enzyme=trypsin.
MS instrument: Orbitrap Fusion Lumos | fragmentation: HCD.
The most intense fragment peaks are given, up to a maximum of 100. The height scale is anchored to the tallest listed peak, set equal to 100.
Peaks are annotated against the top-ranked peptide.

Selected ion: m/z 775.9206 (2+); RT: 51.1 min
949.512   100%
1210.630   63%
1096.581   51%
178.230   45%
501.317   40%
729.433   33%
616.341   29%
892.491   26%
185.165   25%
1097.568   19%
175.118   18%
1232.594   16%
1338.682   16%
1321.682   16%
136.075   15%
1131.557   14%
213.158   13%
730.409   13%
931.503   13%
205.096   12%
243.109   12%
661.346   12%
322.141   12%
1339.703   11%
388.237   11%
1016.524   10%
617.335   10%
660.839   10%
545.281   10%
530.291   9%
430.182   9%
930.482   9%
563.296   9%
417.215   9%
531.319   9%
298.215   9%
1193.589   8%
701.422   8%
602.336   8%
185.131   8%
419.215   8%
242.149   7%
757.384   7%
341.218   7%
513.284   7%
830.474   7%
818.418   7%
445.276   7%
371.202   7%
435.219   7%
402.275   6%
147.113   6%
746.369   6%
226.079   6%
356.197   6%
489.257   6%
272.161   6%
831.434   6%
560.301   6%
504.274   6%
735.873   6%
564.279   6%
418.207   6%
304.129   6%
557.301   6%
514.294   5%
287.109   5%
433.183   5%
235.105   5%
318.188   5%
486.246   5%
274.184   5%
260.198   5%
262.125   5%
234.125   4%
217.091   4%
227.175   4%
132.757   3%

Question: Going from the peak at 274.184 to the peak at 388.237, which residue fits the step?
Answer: Measured gap 114.053 versus residue mass 114.043: a match to asparagine (N).

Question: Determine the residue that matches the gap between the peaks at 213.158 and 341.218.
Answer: The gap comes to 128.060. The residue that fits is glutamine (Q), residue mass 128.059.

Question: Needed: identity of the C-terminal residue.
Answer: R, that is, arginine.

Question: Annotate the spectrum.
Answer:
ion	m/z
y_1	175.118
y_2	274.184
y_3	388.237
y_4	501.317
y_5	616.341
y_6	729.433
y_7	892.491
y_8	949.512
y_9	1096.581
y_10	1210.630
y_11	1338.682
b_2	213.158
b_3	341.218
b_5	602.336
y_3-NH3	371.202
y_8-H2O	931.503
y_10-NH3	1193.589
y_11-H2O++	660.839
a_2	185.165
internal FG	205.096
internal LQ	242.149
internal QN	243.109
immonium Y	136.075
y_11-H2O++ iso1	661.346

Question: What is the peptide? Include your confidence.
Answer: VLQNFGYLDLNVR
ID confidence: secure

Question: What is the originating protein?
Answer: Uncharacterized protein (I4F81_003829, A0ACC3BU13, Pyropia yezoensis), residues 233 to 245.

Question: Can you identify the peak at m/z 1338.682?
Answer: m/z 1338.682 is identified as y_11, representing the last 11 residues (QNFGYLDLNVR), charge 1+.

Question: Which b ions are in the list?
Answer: b2, b3 and b5.